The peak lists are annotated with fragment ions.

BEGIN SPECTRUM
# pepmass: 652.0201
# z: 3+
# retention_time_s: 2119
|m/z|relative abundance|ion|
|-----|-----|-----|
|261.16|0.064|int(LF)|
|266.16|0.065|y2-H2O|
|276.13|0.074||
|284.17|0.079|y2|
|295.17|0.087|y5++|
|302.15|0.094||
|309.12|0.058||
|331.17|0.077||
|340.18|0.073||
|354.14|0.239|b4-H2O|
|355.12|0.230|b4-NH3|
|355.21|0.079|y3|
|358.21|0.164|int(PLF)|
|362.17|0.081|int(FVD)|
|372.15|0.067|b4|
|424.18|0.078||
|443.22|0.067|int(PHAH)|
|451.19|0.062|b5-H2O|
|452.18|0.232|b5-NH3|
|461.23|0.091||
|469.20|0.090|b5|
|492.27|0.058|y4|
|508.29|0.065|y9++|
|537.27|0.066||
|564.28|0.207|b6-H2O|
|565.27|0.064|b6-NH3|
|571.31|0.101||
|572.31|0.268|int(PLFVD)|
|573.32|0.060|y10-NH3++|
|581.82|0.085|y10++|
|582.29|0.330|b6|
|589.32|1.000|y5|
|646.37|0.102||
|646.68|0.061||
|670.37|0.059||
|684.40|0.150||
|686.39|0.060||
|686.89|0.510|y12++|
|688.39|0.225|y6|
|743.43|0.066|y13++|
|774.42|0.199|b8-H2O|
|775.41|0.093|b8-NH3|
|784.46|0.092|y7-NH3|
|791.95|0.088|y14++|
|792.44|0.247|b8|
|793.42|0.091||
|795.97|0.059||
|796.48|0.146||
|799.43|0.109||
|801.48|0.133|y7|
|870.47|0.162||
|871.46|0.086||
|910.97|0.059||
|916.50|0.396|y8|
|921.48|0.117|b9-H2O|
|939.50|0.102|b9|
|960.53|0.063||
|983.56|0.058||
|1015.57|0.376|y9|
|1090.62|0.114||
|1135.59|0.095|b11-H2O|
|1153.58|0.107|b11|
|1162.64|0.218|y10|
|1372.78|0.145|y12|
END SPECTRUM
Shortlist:
#1 QGADPLPLFVDLVPHAHK - 0.99
Modifications: none
Chemical formula: C91H140N24O24
Calculated monoisotopic mass: 1953.0472 Da
Mass error: -4.5 ppm
Share of listed intensity explained: 77%
Backbone bonds with an ion: 12 of 17
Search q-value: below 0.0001
From protein: Uncharacterized protein (MXAN_4180, Q1D4R8)
Taxon: Myxococcus xanthus
Residues the ladder does not order: Q1-D4, P7-L8, H17-K18

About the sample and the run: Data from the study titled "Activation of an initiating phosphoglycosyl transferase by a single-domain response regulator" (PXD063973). Organism: Myxococcus xanthus DK 1622. Recorded for this sample: strain: DK1622 background; material: cells. The sample was digested using trypsin. Peptides were fragmented with HCD and the spectra were recorded on Orbitrap Exploris 480.